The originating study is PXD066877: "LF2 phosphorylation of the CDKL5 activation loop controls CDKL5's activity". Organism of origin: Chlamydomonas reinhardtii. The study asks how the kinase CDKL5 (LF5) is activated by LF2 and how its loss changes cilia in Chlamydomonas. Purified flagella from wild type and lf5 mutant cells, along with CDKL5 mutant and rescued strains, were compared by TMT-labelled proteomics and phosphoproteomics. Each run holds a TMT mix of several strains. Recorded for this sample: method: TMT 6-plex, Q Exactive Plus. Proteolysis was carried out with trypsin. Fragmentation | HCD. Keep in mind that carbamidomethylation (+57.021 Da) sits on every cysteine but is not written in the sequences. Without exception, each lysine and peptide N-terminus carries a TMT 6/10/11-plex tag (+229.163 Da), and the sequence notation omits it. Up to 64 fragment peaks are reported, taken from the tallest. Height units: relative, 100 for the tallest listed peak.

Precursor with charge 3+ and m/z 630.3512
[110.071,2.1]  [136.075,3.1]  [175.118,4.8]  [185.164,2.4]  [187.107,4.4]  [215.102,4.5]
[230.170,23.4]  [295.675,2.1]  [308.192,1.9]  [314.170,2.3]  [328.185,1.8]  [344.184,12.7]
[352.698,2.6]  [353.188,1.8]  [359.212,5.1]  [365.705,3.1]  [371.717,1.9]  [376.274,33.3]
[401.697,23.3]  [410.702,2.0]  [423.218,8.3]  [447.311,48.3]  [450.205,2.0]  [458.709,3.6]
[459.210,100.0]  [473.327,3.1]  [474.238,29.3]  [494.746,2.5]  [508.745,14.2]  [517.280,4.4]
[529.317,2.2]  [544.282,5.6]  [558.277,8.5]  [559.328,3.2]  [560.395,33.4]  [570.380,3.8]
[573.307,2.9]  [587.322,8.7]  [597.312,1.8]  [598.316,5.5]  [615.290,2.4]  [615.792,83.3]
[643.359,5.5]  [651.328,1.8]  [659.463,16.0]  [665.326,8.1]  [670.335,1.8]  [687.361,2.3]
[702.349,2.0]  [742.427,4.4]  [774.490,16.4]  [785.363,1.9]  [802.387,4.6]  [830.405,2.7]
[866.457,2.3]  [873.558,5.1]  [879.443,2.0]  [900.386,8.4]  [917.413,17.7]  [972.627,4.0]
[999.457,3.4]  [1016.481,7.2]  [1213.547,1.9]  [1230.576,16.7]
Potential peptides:
* ERGDDDVVDVLAK (firm, 99%)
Modifications: only the fixed ones
Molecular formula: C75[13C]8H139N19[15N]2O28
Calculated monoisotopic mass: 1888.0308 Da
Intensity explained: 79%
Bond coverage: 10 of 12
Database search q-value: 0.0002
Taxon: Chlamydomonas reinhardtii
Observed mass: 1888.032 Da
Assignments:
mz,ion
376.274,y_1
447.311,y_2
560.395,y_3
659.463,y_4
774.490,y_5
873.558,y_6
972.627,y_7
359.212,b_1
687.361,b_4
344.184,b_4++
802.387,b_5
401.697,b_5++
917.413,b_6
459.210,b_6++
1016.481,b_7
508.745,b_7++
558.277,b_8++
1230.576,b_9
615.792,b_9++
665.326,b_10++
670.335,b_4-NH3
785.363,b_5-NH3
900.386,b_6-NH3
450.205,b_6-H2O++
999.457,b_7-NH3
1213.547,b_9-NH3
187.107,int(DV-CO)
215.102,int(DV)
314.170,int(DVV)
328.185,int(DVL)
230.170,whole tag